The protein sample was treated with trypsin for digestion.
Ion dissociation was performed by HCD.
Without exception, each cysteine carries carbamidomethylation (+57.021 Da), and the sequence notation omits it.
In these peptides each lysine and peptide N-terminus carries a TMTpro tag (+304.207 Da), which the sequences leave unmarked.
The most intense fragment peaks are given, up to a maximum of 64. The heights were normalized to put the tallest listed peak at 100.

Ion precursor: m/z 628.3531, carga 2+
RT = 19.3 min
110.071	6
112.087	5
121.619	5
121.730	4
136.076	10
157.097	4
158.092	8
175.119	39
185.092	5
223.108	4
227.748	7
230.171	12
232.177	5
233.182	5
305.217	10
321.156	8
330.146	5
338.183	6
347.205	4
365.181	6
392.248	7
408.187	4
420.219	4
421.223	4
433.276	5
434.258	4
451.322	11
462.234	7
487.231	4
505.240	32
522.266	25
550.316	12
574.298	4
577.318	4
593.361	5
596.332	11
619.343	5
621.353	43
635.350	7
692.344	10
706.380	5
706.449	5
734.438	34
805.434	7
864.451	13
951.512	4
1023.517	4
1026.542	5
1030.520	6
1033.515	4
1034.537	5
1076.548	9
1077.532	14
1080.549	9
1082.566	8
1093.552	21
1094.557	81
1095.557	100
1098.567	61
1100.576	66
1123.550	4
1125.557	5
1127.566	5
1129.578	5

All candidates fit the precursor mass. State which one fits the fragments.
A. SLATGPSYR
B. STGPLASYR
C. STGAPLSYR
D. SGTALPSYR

D.

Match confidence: confident
What each peak is: {"112.087": "imm(R-NH3)", "136.076": "imm(Y)", "158.092": "y1-NH3", "175.119": "y1", "305.217": "intact tag", "321.156": "y2-NH3", "338.183": "y2", "392.248": "b1", "408.187": "y3-NH3", "505.240": "y4-NH3", "522.266": "y4", "550.316": "b3", "593.361": "a4", "619.343": "p-H2O++", "621.353": "b4", "635.350": "y5", "706.380": "y6", "734.438": "b5", "864.451": "y8"}